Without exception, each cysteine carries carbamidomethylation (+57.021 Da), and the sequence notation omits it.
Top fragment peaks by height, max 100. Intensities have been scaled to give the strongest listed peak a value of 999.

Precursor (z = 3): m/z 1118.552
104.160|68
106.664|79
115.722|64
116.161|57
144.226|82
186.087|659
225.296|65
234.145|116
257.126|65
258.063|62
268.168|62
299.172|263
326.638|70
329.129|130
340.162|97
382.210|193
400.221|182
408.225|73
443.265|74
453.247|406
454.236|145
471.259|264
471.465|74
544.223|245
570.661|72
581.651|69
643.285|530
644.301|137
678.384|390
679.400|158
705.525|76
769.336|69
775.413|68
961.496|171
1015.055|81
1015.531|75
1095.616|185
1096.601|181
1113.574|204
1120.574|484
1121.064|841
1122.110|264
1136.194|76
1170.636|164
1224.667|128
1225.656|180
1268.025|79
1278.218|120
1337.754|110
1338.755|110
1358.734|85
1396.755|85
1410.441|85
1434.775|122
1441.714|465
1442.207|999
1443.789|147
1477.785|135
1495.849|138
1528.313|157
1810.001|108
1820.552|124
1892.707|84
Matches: {"GQLTAPACSQVPLQDYQSALEASMKPFISSK via the M+1 peak": 0.30, "GQLTAPACSQ(deam)VPLQDYQSALEASMKPFISSK": 0.10, "GQLTAPACSQVPLQ(deam)DYQSALEASMKPFISSK": 0.10, "GQLTAPACSQVPLQDYQ(deam)SALEASMKPFISSK": 0.10}
Annotated peaks (best match): 1442.21 is y26(2+)+i | 186.09 is b2 | 643.29 is int(PACSQV) | 1120.57 is y20(2+) | 1441.71 is y26(2+) | 453.25 is b5-18 | 678.38 is y6 | 471.26 is b5 | 299.17 is b3 | 544.22 is int(PACSQ) | 382.21 is b4-18 | 400.22 is b4 | 454.24 is b5-17 | 1477.79 is y14-18 | 329.13 is int(PAC) | 234.15 is y2 | 443.27 is a5

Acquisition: Organism(s): Homo sapiens. The proteins were cleaved with trypsin. Acquired with HCD fragmentation.